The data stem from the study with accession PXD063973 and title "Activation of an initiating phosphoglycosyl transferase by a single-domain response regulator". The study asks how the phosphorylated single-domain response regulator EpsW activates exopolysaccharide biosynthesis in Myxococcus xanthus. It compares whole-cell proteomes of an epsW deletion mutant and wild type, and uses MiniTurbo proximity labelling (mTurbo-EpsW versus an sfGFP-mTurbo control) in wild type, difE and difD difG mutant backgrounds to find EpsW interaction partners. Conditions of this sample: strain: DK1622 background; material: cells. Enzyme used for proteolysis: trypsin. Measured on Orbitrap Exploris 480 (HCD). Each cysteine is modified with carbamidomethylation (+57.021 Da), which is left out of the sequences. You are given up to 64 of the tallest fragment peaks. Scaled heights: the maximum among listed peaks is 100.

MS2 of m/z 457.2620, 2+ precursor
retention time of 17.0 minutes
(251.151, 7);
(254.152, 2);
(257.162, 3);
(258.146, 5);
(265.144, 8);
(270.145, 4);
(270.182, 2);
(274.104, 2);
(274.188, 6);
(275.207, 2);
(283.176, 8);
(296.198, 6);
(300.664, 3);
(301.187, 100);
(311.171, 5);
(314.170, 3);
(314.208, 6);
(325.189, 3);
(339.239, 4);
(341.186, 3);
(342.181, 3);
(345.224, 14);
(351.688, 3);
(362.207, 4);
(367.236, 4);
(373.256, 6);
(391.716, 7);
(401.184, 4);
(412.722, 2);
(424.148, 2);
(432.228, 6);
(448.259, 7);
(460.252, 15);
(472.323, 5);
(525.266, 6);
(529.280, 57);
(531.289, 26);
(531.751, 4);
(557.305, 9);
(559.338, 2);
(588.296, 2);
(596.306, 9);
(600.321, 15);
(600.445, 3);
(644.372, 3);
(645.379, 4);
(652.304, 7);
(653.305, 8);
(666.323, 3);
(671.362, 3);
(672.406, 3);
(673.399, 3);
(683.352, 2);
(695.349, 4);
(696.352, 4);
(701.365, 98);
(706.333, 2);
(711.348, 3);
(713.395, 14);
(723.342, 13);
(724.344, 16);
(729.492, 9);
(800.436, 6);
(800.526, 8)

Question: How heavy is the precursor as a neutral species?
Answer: Take the m/z, subtract 1.00728, multiply what remains by 2, and you get 912.509 Da.

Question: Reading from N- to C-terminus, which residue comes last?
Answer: Lysine, K.

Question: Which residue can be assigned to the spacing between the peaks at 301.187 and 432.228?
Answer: The gap amounts to 131.041; the matching residue is methionine (M) at residue mass 131.040.

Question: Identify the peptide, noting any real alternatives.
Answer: LVTAPMPGK, confident, 99%

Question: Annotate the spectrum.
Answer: 301.187 y3, 432.228 y4, 529.280 y5, 265.144 y5^2, 600.321 y6, 300.664 y6^2, 701.365 y7, 800.436 y8, 314.208 b3, 283.176 y3-H2O, 683.352 y7-H2O, 342.181 y7-H2O^2, 391.716 y8-H2O^2, 296.198 b3-H2O, 367.236 b4-H2O, 448.259 precursor-H2O^2, 270.145 internal TAP, 401.184 internal TAPM